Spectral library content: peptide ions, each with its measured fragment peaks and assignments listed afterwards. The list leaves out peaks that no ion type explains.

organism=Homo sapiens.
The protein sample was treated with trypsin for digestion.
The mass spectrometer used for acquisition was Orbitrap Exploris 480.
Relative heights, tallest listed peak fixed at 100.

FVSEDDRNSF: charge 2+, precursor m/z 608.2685
120.08 45 imm F
219.15 62 a2
247.14 16 b2
599.26 3 parent-H2O^2+
638.29 8 y5
753.32 11 y6
882.36 9 y7
952.37 4 y8-NH3
969.39 100 y8
1068.46 7 y9
Estimated confidence: very high